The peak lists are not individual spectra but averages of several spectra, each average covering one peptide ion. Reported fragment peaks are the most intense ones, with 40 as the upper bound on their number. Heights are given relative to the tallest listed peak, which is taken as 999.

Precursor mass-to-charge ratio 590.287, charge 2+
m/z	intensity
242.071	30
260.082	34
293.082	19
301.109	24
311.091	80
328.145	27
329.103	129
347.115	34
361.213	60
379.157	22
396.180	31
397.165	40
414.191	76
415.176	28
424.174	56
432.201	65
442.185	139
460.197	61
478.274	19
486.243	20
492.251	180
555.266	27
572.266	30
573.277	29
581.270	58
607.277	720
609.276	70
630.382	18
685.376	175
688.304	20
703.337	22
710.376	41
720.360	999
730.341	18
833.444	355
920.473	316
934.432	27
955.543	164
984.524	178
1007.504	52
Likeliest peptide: DGSSLIDMSVR
Confidence: near certain, 99%
Other candidates: n/a
Modifications: none
Molecular formula: C47H82N14O19S
Intensity explained: 74%
Cleavages seen: 7 of 10
Peaks accounted for:
242.071	30	b3-18
260.082	34	b3
293.082	19	?
301.109	24	?
311.091	80	?
328.145	27	?
329.103	129	b4-18
347.115	34	b4
361.213	60	y3
379.157	22	?
396.180	31	?
397.165	40	?
414.191	76	?
415.176	28	?
424.174	56	?
432.201	65	a5
442.185	139	b5-18
460.197	61	b5
478.274	19	?
486.243	20	?
492.251	180	y4
555.266	27	b6-18
572.266	30	?
573.277	29	b6
581.270	58	precursor-18^2
607.277	720	y5
609.276	70	?
630.382	18	?
685.376	175	?
688.304	20	b7
703.337	22	y6-17
710.376	41	?
720.360	999	y6
730.341	18	?
833.444	355	y7
920.473	316	y8
934.432	27	?
955.543	164	?
984.524	178	?
1007.504	52	y9

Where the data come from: The sample was taken from Zea mays. Fragmented using CID.